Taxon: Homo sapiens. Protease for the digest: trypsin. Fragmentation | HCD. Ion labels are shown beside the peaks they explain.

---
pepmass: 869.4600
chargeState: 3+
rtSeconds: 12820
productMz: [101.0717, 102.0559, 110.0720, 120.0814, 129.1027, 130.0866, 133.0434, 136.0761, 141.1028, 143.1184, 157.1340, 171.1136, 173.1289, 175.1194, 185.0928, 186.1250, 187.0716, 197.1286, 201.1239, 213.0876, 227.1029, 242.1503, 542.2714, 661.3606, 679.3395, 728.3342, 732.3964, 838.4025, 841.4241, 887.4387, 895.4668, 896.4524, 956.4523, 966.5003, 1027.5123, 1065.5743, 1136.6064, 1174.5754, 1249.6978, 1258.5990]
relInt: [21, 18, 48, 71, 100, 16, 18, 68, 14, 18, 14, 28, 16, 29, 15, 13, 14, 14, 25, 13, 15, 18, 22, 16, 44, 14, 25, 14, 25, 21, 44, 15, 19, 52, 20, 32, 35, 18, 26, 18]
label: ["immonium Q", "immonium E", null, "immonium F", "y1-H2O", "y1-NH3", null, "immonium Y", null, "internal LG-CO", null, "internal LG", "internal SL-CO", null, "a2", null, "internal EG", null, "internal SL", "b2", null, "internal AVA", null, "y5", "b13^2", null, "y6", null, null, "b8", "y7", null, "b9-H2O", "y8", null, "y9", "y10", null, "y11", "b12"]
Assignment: [Gln->pyro-Glu]-QTEGFKNVSLGNVLAVAYATQREK - very likely, 90%
PTMs: cyclisation to pyroglutamate on the N-terminus
Chemical formula: C115H184N32O37
Precursor error: +3.1 ppm
Share of listed intensity explained: 73%
Backbone bonds with an ion: 10 of 23
Protein match: Dipeptidyl peptidase 3 (DPP3, Q9NY33)
Residues: 400-423
Order taken from the database: Q1-T2, E3-V8, S9-N12, T20-K24